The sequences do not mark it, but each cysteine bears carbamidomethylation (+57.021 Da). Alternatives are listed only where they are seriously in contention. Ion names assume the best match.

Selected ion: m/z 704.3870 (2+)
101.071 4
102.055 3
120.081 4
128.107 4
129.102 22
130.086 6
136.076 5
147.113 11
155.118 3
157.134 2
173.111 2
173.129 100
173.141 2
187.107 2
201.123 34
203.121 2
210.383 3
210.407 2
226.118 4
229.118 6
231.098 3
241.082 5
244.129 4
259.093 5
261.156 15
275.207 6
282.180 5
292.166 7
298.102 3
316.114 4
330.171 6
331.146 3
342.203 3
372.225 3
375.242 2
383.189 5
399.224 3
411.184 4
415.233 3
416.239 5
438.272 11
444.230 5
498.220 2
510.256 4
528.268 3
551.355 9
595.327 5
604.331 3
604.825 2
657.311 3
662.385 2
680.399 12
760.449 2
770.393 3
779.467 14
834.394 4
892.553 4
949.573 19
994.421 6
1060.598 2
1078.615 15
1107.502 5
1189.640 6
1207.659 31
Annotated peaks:
102.055 → Imm-E
129.102 → y1-18
130.086 → y1-17
136.076 → Imm-Y
147.113 → y1
173.129 → a2
201.123 → b2
229.118 → internal VE
231.098 → internal EE-28
241.082 → internal EE-18
259.093 → internal EE
275.207 → y2
292.166 → internal YK
298.102 → internal EEG-18
316.114 → internal EEG
342.203 → internal LVE
399.224 → internal EGLV
438.272 → y3
498.220 → b5-18
551.355 → y4
595.327 → y10-18^2
604.331 → y10^2
662.385 → y5-18
680.399 → y5
779.467 → y6
892.553 → y7
949.573 → y8
1060.598 → y9-18
1078.615 → y9
1189.640 → y10-18
1207.659 → y10
Candidate sequences:
1) TVEEGLVEIYKK - 99%
Chemical formula: C64H106N14O21
Share of listed intensity explained: 74%
Protein match: DNA-directed RNA polymerase subunit beta (rpoB, Q18CF1)
Taxon: Clostridioides difficile
Neutral mass: 1406.759 Da
Residues whose order the peaks leave open: T1-V2

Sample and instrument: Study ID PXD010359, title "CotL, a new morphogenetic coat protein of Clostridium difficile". The sample material stems from Clostridioides difficile 630. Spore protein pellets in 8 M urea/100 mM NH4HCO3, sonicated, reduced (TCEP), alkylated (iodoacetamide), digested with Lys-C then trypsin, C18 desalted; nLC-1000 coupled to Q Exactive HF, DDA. The digesting enzyme was trypsin. Fragmentation: HCD; instrument: Q Exactive HF.